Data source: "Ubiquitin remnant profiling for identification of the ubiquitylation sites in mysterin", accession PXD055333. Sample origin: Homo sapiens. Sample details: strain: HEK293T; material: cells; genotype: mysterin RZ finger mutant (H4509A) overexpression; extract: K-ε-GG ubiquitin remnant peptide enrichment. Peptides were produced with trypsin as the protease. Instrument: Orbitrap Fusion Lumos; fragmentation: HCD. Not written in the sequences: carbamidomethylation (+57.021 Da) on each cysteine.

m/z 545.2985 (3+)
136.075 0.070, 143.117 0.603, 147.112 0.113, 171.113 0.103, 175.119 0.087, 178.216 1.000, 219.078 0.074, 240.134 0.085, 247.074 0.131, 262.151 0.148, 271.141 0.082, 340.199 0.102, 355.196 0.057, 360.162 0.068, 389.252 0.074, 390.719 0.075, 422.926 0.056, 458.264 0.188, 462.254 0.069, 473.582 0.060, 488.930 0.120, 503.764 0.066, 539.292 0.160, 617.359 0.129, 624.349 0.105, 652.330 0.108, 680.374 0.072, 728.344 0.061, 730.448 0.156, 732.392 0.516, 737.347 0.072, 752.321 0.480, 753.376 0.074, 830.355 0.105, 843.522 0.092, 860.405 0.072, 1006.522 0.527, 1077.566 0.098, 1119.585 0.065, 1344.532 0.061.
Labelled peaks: 147.112 [y1 +K], 462.254 [y4 +ESV], 652.330 [y5 +W[Trp->Kynurenin]], 390.719 [y6^2+ +K], 1006.522 [y8 +PE], 503.764 [y8^2+], 1119.585 [y9 +L], 624.349 [y10^2+ +K], 732.392 [y12^2+ +SE], 171.113 [b2 +GL], 680.374 [y11-NH3^2+], 240.134 [b3-H2O], 143.117 [a2], 539.292 [precursor-H2O^3+], 355.196 [int PEK], 458.264 [int LSEK]
ID: GLSEKLPEKW[Trp->Kynurenin]ESVK
P(correct): 90%
Modified residues: oxidation to kynurenine on W10
Elemental formula: C73H120N18O24
Calculated monoisotopic mass: 1632.8723 Da
Precursor error: +0.8 ppm
Bond coverage: 8 of 13
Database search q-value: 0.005
Source protein: Ribosomal L1 domain-containing protein 1 (RSL1D1, O76021)
Species: Homo sapiens
Precursor neutral mass: 1632.874 Da